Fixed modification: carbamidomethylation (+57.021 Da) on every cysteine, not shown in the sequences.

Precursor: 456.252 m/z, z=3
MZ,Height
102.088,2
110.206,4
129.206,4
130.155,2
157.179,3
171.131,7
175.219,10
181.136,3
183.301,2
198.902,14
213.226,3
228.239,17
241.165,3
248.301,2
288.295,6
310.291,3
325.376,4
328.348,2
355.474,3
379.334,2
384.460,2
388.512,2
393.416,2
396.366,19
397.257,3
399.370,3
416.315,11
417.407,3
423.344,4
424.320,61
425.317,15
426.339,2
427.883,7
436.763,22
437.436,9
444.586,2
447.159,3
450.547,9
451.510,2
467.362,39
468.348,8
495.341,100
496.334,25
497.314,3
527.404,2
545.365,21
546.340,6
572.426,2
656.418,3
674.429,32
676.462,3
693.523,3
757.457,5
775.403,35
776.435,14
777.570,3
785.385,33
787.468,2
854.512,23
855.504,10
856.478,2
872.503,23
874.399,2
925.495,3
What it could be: {"RAPVAPTEEQLR": "uncertain"}
Precursor neutral mass: 1365.734 Da
Peak identities: y(6) at 775.403

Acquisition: Experimental condition: run type: standard. Precursor fragmentation: HCD. Source: synthetic peptides.